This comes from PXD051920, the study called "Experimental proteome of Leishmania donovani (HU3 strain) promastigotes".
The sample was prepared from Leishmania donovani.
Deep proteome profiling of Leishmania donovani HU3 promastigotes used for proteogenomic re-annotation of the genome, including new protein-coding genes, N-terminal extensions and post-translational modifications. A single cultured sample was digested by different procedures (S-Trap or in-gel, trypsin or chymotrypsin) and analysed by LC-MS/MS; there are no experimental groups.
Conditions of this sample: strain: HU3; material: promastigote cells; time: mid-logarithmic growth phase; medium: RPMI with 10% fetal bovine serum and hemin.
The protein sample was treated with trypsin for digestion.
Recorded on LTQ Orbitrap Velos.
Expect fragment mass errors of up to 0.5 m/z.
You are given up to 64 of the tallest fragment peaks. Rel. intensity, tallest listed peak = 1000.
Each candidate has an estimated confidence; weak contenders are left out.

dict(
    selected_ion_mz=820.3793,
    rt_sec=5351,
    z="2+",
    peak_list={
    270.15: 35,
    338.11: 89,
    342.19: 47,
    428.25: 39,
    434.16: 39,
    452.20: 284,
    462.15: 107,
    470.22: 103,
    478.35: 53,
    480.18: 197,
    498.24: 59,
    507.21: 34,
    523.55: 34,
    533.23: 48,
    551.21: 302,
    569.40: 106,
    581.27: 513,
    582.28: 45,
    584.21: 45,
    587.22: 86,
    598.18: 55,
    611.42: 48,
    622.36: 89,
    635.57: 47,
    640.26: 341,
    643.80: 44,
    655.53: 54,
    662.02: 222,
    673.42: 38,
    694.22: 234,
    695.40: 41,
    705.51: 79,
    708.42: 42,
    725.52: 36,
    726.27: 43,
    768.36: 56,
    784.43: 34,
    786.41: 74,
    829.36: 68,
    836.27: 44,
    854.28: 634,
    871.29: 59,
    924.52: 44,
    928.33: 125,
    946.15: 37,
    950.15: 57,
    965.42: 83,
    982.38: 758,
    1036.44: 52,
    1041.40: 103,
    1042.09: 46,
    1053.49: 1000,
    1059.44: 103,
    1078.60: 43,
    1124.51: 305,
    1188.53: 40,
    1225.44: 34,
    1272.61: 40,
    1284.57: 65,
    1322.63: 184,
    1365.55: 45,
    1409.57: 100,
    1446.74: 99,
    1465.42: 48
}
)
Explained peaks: 338.11 y2, 452.20 y3, 581.27 y4, 694.22 y5, 854.28 y6, 982.38 y7, 1053.49 y8, 1124.51 y9, 1225.44 y10, 1322.63 y11, 662.02 y11++, 1409.57 y12, 705.51 y12++, 587.22 b6, 786.41 b8, 1059.44 b10, 1188.53 b11, 434.16 y3-H2O, 836.27 y6-H2O, 965.42 y7-NH3, 1036.44 y8-NH3, 498.24 b5-H2O, 640.26 b7-H2O, 768.36 b8-H2O, 928.33 b9-H2O, 1041.40 b10-H2O, 1284.57 b12-H2O, 582.28 y4 isotope, 695.40 y5 isotope
Putative peptide: ETSPTAAQC(cam)IENYR
Est. probability: 99%
PTMs: carbamidomethylation on C9; Chemical formula: C67H106N20O26S; Matched intensity: 72%; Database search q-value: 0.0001; Protein's organism: Leishmania donovani; Order taken from the database: E1-T2, Y13-R14